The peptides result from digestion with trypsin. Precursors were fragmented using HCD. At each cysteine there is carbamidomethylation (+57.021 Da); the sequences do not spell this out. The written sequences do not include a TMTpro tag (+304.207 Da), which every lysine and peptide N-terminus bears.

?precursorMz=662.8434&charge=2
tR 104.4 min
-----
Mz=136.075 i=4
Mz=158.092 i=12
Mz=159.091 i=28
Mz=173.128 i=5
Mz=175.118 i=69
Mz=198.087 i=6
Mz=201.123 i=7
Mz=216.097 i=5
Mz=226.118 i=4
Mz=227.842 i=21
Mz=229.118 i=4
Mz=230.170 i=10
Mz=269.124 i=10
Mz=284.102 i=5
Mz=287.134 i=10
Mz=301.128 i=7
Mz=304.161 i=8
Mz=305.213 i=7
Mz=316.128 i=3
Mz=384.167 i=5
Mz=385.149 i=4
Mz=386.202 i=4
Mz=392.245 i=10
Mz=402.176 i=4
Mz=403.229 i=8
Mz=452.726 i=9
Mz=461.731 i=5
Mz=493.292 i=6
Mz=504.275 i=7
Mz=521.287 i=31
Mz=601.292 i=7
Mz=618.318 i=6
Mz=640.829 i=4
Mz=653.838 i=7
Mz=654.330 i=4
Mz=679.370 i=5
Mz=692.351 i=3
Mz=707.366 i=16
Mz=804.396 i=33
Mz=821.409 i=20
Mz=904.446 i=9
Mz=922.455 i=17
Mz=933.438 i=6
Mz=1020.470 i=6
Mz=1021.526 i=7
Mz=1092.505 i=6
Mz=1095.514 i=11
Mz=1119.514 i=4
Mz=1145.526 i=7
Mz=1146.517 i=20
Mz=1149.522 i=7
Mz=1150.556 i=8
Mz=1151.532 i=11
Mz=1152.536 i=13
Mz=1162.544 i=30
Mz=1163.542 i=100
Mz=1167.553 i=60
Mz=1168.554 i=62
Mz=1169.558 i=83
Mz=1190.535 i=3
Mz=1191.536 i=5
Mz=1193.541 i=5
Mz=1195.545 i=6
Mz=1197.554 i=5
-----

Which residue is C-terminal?
Arginine, symbol R.

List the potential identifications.
SEWNTVER
Estimated confidence: almost certain

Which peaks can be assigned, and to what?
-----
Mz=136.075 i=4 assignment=?
Mz=158.092 i=12 assignment=y1-NH3
Mz=159.091 i=28 assignment=imm W
Mz=173.128 i=5 assignment=?
Mz=175.118 i=69 assignment=y1
Mz=198.087 i=6 assignment=?
Mz=201.123 i=7 assignment=?
Mz=216.097 i=5 assignment=?
Mz=226.118 i=4 assignment=?
Mz=227.842 i=21 assignment=?
Mz=229.118 i=4 assignment=?
Mz=230.170 i=10 assignment=?
Mz=269.124 i=10 assignment=?
Mz=284.102 i=5 assignment=?
Mz=287.134 i=10 assignment=y2-NH3
Mz=301.128 i=7 assignment=?
Mz=304.161 i=8 assignment=y2
Mz=305.213 i=7 assignment=cleaved tag
Mz=316.128 i=3 assignment=?
Mz=384.167 i=5 assignment=internal WNT-H2O
Mz=385.149 i=4 assignment=?
Mz=386.202 i=4 assignment=y3-NH3
Mz=392.245 i=10 assignment=b1
Mz=402.176 i=4 assignment=internal WNT
Mz=403.229 i=8 assignment=y3
Mz=452.726 i=9 assignment=?
Mz=461.731 i=5 assignment=?
Mz=493.292 i=6 assignment=a2
Mz=504.275 i=7 assignment=y4
Mz=521.287 i=31 assignment=b2
Mz=601.292 i=7 assignment=y5-NH3
Mz=618.318 i=6 assignment=y5
Mz=640.829 i=4 assignment=?
Mz=653.838 i=7 assignment=prec-H2O^2
Mz=654.330 i=4 assignment=prec-NH3^2
Mz=679.370 i=5 assignment=a3
Mz=692.351 i=3 assignment=?
Mz=707.366 i=16 assignment=b3
Mz=804.396 i=33 assignment=y6
Mz=821.409 i=20 assignment=b4
Mz=904.446 i=9 assignment=b5-H2O
Mz=922.455 i=17 assignment=b5
Mz=933.438 i=6 assignment=y7
Mz=1020.470 i=6 assignment=?
Mz=1021.526 i=7 assignment=b6
Mz=1092.505 i=6 assignment=?
Mz=1095.514 i=11 assignment=?
Mz=1119.514 i=4 assignment=?
Mz=1145.526 i=7 assignment=?
Mz=1146.517 i=20 assignment=?
Mz=1149.522 i=7 assignment=?
Mz=1150.556 i=8 assignment=b7
Mz=1151.532 i=11 assignment=?
Mz=1152.536 i=13 assignment=?
Mz=1162.544 i=30 assignment=?
Mz=1163.542 i=100 assignment=?
Mz=1167.553 i=60 assignment=?
Mz=1168.554 i=62 assignment=?
Mz=1169.558 i=83 assignment=?
Mz=1190.535 i=3 assignment=?
Mz=1191.536 i=5 assignment=?
Mz=1193.541 i=5 assignment=?
Mz=1195.545 i=6 assignment=?
Mz=1197.554 i=5 assignment=?
-----

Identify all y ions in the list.
y1, y2, y3, y4, y5, y6 and y7.

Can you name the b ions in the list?
b1, b2, b3, b4, b5, b6 and b7.